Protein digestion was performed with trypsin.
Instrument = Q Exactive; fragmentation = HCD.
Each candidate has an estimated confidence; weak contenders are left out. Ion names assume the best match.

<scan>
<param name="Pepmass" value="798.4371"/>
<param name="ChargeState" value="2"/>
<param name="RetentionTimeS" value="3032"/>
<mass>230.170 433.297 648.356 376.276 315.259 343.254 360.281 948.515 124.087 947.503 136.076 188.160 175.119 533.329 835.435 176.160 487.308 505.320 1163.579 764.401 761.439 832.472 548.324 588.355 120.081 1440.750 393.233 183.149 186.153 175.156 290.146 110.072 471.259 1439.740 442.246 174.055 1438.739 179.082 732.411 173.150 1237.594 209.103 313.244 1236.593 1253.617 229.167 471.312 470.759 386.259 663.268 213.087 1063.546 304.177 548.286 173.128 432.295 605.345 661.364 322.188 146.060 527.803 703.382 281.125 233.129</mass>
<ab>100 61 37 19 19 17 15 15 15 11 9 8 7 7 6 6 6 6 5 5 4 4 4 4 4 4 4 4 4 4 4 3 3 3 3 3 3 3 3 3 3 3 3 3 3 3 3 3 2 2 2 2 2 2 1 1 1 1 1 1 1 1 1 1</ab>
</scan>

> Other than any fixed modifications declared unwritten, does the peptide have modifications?
Yes; a TMT 6/10/11-plex tag on the N-terminus, oxidation to kynurenine on W2 and a TMT 6/10/11-plex tag on K10.

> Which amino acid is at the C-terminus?
The residue is lysine (K).

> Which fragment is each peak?
376.276 is y1+; 433.297 is y2+; 548.324 is y3+; 764.401 is y5+; 835.435 is y6+; 948.515 is y7+; 1063.546 is y8+; 1253.617 is y9+; 343.254 is b1+; 533.329 is b2+; 648.356 is b3+; 761.439 is b4+; 832.472 is b5+; 947.503 is b6+; 1163.579 is b8+; 1236.593 is y9-NH3+; 315.259 is a1+; 230.170 is cleaved tag; 1237.594 is y9-NH3+ M+1

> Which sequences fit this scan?
(+229.16)-IW(+3.99)DLADTDGK(+229.16)
Match confidence: highly likely, 90%

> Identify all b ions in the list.
b1, b2, b3, b4, b5, b6 and b8.

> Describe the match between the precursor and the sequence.
A theoretical m/z of 798.4377 puts the error at -0.7 ppm.

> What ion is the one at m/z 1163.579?
mz=1163.579; ion=b8+; description=the first 8 residues (IWDLADTD), charge 1+